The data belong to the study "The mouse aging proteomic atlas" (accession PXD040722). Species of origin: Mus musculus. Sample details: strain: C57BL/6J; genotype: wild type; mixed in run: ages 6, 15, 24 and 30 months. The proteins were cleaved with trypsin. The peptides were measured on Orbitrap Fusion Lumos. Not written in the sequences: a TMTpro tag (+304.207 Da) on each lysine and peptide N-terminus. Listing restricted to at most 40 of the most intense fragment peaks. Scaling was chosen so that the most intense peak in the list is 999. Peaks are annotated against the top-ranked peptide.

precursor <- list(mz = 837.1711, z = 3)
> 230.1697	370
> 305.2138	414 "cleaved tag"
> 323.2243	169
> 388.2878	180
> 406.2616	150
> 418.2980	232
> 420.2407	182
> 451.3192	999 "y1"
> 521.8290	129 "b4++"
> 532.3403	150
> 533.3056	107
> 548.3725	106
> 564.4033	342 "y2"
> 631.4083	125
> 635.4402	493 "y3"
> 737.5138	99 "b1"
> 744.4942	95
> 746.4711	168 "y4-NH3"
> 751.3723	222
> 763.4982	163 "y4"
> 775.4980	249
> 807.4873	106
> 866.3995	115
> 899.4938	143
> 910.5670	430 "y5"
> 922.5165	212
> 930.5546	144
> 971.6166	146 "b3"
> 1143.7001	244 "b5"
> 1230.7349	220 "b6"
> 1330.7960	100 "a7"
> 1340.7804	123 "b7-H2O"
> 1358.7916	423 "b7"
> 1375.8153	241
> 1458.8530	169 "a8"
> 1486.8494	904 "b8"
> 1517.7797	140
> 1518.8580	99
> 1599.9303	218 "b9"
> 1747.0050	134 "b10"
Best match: KAYATSQQIFQAIK (0.99)
Explained intensity: 63% | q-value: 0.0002 | Source protein: MICOS complex subunit Mic27 (Apool, Q78IK4) | Residues: 167-180 | Neutral mass: 2508.491 Da